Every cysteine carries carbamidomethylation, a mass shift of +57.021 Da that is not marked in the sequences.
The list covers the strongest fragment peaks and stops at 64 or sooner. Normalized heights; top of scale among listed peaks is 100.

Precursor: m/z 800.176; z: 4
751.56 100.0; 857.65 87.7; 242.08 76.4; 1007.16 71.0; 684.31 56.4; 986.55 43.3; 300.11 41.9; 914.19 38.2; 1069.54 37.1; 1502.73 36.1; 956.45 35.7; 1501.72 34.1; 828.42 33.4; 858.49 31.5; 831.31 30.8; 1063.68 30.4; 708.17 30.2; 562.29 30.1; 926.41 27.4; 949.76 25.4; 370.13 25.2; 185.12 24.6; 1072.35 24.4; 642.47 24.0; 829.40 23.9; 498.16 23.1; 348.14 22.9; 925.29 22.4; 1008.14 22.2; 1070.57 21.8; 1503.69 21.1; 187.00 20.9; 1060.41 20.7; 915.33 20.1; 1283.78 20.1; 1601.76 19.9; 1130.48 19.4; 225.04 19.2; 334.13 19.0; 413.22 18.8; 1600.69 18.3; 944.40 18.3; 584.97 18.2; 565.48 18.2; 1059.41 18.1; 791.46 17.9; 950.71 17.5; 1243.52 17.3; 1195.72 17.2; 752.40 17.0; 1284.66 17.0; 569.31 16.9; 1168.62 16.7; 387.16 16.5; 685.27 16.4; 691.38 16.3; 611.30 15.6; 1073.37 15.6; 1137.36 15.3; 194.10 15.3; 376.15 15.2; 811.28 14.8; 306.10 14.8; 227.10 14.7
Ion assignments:
mz,ion
225.04,b2-NH3
242.08,b2
306.10,b6++
348.14,y3
370.13,b7++
562.29,y5
584.97,y10++
611.30,b6
642.47,y11++
691.38,y6
751.56,y13++
811.28,y7-NH3
828.42,y7
857.65,y15++
914.19,y16++
925.29,b9
949.76,y17++
956.45,y8
986.55,y27+++
1007.16,y18++
1063.68,y19++
1069.54,y9
1070.57,y9 M+1
1072.35,b10
1073.37,b10 M+1
1137.36,y20++
1168.62,y10
1283.78,y11
1284.66,y11 M+1
1501.72,y13
1502.73,y13 M+1
1600.69,y14
1601.76,y14 M+1
Candidate: IQPGSQQADFLDALIVSMDVIQHETIGK(+8)K(+8) (99%)
Mods: a heavy SILAC label on K28 and a heavy SILAC label on K29 | Theoretical neutral mass: 3196.6773 Da | Explained intensity: 60% | Protein: X-ray repair cross-complementing protein 5 (XRCC5, P13010) | Taxon: Homo sapiens | Neutral mass: 3196.675 Da | Order not shown by the fragments: I1-Q2, P3-Q6, A8-D9, S17-M18, T25-I26, G27-K29

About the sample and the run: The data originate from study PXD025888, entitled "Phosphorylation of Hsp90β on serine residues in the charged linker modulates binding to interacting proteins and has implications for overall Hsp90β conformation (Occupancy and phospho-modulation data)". Species sampled: Homo sapiens. Instrument of acquisition: Orbitrap Fusion. Low-resolution MS/MS; allow 0.5 m/z on fragment masses.